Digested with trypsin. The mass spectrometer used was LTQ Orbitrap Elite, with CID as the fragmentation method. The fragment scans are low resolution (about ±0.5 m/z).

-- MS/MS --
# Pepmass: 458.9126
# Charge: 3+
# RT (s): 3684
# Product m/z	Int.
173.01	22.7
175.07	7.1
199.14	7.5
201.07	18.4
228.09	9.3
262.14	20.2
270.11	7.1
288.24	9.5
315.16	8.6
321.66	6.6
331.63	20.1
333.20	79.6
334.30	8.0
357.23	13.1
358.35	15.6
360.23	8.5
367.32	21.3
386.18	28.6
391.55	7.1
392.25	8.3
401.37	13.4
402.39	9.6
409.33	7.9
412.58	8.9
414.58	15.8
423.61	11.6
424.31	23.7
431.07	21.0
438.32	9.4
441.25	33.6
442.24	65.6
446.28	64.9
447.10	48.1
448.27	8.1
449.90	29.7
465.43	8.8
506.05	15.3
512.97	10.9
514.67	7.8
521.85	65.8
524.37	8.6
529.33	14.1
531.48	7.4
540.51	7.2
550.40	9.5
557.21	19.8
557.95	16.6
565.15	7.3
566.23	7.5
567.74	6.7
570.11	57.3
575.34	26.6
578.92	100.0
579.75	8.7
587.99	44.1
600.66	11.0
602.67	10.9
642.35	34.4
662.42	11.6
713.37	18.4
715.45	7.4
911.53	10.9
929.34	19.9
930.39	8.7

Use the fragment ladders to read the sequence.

A precursor at m/z 458.9126 with charge 3+ means a neutral mass of 1373.716 Da.

The y series goes from the C-terminus, and its starting value is water plus a proton (19.018):
y1 175.07: +156.05 = R
y2 262.14: +87.07 = S
y3 333.20: +71.06 = A
y4 446.28: +113.08 = L/I
y5 575.34: +129.06 = E
y6 662.42: +87.08 = S
From the last y ion up to MH+: 712.30 = a gap (residues unknown)

Reading from the N-terminal end, the b series starts at a proton (1.007):
b(n) 442.24: +441.23 = a gap (residues unknown)
b(n) 529.33: +87.09 = S
b(n) 642.35: +113.02 = L/I
b(n) 713.37: +71.02 = A

Reading, N- to C-terminus: [gap 441.23]SLASELASR (unresolved stretches are given as masses). I and L are not distinguished.

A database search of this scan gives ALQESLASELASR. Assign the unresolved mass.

441.23 Da is ALQE, whose residues add up to 441.222.
Peptide mass: 1373.715 Da (calculated).

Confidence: 99%
Fragment annotation: 333.20 is y3, 521.85 is b10 2+, 442.24 is b4, 446.28 is y4, 642.35 is b6, 575.34 is y5, 367.32 is y7 2+, 262.14 is y2, 331.63 is y6 2+, 713.37 is b7, 529.33 is b5, 357.23 is b7 2+, 423.61 is y8 2+, 662.42 is y6, 512.97 is b10-H2O 2+, 288.24 is y5 2+, 465.43 is b9 2+, 315.16 is y3-H2O, 715.45 is y7-H2O, 175.07 is y1, 321.66 is b6 2+